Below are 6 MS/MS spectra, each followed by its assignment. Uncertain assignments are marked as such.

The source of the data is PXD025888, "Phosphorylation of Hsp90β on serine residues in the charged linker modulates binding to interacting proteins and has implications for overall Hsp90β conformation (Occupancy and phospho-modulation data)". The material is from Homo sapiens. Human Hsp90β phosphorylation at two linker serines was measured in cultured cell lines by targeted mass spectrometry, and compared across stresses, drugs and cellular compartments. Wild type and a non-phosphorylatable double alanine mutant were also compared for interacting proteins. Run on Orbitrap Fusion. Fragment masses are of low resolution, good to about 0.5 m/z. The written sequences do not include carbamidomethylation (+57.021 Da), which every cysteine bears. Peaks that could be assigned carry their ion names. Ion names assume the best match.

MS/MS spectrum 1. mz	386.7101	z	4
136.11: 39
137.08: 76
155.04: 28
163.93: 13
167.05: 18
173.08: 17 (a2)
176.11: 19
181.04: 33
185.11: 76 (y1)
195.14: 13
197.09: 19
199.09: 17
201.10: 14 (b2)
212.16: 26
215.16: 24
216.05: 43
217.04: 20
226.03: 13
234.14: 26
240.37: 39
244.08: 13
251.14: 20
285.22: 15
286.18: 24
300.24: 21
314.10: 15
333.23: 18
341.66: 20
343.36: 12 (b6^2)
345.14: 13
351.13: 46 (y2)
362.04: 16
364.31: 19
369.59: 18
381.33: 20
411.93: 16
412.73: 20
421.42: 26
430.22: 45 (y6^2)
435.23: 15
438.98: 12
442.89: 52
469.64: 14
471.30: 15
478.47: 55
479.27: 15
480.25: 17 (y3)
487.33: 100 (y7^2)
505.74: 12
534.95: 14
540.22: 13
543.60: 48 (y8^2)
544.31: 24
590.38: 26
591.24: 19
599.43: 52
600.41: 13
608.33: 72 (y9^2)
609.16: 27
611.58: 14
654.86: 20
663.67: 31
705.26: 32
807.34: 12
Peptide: LSQEINK[Label:13C(6)15N(2)]NEER[Label:13C(6)15N(4)]R[Label:13C(6)15N(4)]
Match confidence: firm
Share of listed intensity explained: 26%; Protein: Lymphocyte cytosolic protein 2 (LCP2, Q13094); Protein positions: 68-79; Taxon: Homo sapiens; Residues whose order the peaks leave open: L1-S2, K7-E9

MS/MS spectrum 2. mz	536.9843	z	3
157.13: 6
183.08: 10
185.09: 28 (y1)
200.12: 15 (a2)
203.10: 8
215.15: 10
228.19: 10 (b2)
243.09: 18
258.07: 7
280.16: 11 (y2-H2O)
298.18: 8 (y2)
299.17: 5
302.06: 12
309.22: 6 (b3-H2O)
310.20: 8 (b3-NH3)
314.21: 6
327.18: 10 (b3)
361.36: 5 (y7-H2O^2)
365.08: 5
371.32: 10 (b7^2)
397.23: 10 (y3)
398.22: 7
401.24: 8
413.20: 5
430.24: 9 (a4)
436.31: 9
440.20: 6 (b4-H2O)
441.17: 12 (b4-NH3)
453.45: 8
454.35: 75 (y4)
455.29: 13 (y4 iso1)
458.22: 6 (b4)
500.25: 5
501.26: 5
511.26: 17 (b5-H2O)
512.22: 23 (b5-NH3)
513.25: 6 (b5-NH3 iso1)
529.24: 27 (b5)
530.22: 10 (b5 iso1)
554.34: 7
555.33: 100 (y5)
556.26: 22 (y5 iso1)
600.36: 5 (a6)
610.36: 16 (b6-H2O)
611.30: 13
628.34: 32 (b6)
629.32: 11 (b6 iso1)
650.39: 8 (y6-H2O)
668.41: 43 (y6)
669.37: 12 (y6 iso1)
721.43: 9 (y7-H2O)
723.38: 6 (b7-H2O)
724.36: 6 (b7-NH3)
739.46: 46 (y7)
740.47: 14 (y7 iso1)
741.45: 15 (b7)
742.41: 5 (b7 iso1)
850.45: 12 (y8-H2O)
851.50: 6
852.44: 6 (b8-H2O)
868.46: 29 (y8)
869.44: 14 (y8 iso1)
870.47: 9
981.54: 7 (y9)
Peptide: QVVMAVLEALTGVLR[Label:13C(6)15N(4)]
Match confidence: firm
Share of listed intensity explained: 82%; Protein: Importin-4 (IPO4, Q8TEX9); Protein positions: 766-780; Taxon: Homo sapiens; Residues whose order the peaks leave open: Q1-V2

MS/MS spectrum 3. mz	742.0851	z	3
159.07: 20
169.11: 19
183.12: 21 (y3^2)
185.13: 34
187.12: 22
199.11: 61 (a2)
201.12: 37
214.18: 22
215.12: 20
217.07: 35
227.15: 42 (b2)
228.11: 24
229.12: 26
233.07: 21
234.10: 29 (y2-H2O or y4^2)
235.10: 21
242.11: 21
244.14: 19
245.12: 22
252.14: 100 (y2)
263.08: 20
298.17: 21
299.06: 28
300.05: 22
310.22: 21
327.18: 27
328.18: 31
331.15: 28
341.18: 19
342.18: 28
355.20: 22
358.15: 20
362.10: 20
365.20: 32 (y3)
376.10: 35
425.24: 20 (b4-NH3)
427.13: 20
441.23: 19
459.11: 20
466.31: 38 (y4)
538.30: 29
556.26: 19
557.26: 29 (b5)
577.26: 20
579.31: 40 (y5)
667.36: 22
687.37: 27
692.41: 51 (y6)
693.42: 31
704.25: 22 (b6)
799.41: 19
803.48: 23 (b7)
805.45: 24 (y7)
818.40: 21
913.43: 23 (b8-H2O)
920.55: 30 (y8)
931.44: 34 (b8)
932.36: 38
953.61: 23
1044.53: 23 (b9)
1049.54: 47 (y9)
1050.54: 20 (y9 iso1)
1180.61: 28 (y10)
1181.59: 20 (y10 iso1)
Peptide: LLSQDFVQIMEDIILTLPK[Label:13C(6)15N(2)]
Match confidence: firm
Share of listed intensity explained: 43%; Protein: Probable ATP-dependent RNA helicase DDX6 (DDX6, P26196); Protein positions: 251-269; Taxon: Homo sapiens; Residues whose order the peaks leave open: S3-D5, P18-K19

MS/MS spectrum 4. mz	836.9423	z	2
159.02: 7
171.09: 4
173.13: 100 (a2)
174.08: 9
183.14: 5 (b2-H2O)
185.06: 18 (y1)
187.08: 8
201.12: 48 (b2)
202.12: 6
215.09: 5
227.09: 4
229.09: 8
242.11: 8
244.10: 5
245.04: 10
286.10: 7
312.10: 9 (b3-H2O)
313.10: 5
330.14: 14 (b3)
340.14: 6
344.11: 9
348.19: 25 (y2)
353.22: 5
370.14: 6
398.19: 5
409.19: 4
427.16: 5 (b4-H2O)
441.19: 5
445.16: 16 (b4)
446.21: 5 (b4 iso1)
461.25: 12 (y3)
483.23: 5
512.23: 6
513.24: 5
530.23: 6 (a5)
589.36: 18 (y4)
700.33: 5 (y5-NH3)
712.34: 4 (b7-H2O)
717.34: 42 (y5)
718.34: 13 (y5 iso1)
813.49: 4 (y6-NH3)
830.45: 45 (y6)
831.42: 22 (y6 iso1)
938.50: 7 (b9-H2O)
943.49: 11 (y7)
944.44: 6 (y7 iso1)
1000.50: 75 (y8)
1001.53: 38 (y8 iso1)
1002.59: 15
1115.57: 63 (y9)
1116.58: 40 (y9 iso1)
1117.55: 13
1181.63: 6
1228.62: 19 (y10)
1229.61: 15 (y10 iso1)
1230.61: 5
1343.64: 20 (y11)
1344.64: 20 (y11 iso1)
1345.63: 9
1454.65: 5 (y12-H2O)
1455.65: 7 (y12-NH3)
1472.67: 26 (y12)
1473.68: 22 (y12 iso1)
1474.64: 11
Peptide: TVEDLDGLIQQIYR[Label:13C(6)15N(4)]
Match confidence: firm
Share of listed intensity explained: 80%; Protein: A-kinase anchor protein 8-like (AKAP8L, Q9ULX6); Protein positions: 449-462; Taxon: Homo sapiens; Residues whose order the peaks leave open: T1-V2

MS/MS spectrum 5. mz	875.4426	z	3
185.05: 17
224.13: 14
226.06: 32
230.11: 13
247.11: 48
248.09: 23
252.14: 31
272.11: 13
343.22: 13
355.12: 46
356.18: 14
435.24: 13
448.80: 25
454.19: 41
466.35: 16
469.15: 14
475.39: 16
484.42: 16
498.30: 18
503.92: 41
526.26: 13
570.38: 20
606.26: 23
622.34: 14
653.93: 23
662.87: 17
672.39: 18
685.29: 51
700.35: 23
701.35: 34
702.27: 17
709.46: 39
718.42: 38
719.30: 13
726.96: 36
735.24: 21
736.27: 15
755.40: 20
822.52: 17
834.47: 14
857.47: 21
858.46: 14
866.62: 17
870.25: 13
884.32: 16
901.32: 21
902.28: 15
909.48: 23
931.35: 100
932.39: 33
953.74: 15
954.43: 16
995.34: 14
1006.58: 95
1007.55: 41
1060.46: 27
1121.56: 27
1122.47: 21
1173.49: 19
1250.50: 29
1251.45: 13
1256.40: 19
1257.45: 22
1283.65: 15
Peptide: unassigned

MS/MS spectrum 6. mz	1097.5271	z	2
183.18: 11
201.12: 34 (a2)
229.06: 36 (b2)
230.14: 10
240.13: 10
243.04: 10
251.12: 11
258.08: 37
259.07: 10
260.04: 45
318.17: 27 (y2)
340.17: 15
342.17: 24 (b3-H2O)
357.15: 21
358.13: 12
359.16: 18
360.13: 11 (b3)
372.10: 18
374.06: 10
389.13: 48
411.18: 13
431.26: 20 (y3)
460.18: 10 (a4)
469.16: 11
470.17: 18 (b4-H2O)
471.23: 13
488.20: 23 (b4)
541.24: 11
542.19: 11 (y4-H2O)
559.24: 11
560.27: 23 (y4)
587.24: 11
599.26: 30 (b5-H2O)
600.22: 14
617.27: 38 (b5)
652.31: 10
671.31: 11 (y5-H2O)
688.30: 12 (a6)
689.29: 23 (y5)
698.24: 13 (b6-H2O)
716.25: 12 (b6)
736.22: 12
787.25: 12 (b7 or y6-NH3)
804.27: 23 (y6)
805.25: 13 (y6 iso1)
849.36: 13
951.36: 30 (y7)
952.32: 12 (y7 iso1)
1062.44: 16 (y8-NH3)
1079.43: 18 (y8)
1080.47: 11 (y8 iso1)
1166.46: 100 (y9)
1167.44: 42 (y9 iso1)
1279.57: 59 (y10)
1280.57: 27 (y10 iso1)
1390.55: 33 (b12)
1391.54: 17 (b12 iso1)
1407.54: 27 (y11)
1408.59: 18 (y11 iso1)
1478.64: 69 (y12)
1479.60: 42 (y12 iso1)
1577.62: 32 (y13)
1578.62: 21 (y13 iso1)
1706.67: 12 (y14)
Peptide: EVMQEVAQLSQFDEELYK[Label:13C(6)15N(2)]
Match confidence: firm
Share of listed intensity explained: 71%; Protein: Serine--tRNA ligase, cytoplasmic (SARS1, P49591); Protein positions: 232-249; Taxon: Homo sapiens; Residues whose order the peaks leave open: E1-V2, Y17-K18